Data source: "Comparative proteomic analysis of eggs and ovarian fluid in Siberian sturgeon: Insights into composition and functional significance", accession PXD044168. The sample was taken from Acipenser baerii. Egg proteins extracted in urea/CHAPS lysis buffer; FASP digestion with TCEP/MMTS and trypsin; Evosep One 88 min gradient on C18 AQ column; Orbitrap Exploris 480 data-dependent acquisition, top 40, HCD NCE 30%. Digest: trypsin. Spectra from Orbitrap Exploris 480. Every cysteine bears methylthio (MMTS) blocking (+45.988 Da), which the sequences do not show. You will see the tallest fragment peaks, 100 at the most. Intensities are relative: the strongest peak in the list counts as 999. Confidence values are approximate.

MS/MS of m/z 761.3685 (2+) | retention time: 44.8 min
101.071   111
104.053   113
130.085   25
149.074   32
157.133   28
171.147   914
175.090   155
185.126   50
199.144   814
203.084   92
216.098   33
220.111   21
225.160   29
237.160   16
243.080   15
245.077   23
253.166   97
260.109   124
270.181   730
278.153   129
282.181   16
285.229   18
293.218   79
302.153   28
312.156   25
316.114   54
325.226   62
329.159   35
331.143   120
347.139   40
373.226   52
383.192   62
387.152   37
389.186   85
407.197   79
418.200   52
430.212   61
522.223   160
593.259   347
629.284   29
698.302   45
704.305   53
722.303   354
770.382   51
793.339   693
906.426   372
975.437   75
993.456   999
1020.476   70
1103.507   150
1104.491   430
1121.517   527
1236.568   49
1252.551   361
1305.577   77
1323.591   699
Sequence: VVAMQSLAEADEMK - high
Modifications: none; Chemical formula: C63H108N16O23S2; Calculated monoisotopic mass: 1520.7215 Da; Error: +0.6 ppm; Share of listed intensity explained: 89%; Order taken from the database: M13-K14
What each peak is: imm Q (101.07) | imm M (104.05) | y1-17 (130.09) | a2 (171.15) | internal AM-28 (175.09) | b2 (199.14) | internal AM (203.08) | internal QS (216.10) | internal DE (245.08) | b3 (270.18) | y2 (278.15) | internal VAM (302.15) | internal EAD (316.11) | internal AMQ (331.14) | internal MQS (347.14) | internal AEAD (387.15) | y3-18 (389.19) | y3 (407.20) | internal VAMQ (430.21) | y4 (522.22) | y5 (593.26) | y6 (722.30) | y7 (793.34) | y8 (906.43) | y9-18 (975.44) | y9 (993.46) | y10-18 (1103.51) | y10-17 (1104.49) | y10 (1121.52) | y11 (1252.55) | y12-18 (1305.58) | y12 (1323.59)